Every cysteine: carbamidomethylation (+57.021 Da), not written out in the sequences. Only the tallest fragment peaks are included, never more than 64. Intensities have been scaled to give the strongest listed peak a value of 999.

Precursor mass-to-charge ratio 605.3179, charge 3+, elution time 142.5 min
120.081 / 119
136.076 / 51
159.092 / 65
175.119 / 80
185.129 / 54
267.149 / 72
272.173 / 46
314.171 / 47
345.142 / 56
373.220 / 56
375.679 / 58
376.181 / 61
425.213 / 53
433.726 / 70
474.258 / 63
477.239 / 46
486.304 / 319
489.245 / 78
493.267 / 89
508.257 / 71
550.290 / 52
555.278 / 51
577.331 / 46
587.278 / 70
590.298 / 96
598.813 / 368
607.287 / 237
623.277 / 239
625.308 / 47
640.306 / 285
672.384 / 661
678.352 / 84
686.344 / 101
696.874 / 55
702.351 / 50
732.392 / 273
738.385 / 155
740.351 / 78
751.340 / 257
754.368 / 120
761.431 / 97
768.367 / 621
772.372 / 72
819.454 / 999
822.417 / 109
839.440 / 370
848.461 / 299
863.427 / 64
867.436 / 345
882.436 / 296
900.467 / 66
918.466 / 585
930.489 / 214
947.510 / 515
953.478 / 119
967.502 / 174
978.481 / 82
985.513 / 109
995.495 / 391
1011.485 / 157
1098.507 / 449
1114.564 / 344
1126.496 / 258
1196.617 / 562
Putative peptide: QERPEQVQFWLTPR
Probability: 0.99
Alternatives: none in contention
Mods: none | Calculated mass: 1812.9271 Da | Error: +2.6 ppm | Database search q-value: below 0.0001 | From protein: Importin-beta N-terminal domain-containing protein (BN1205_063990, V4ZJA7) | Residues: 342-355
Peak labels:
819.45  y6+
672.38  y5+
768.37  b6+
947.51  y7+
995.50  b8+
839.44  a7+
867.44  b7+
486.30  y4+
640.31  b5+
751.34  b6-NH3+
623.28  b5-NH3+
930.49  y7-NH3+
967.50  a8+
120.08  imm(F)
175.12  y1+
489.25  b8-H2O++
159.09  imm(W)
474.26  y7++
375.68  b6-H2O++
373.22  y3+
425.21  b7-H2O++
272.17  y2+

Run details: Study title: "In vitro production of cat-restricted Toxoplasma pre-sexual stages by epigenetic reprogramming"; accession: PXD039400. Organisms in this study: Homo sapiens and Toxoplasma gondii RH. Proteins were subjected to digestion with trypsin. Instrument = Q Exactive HF.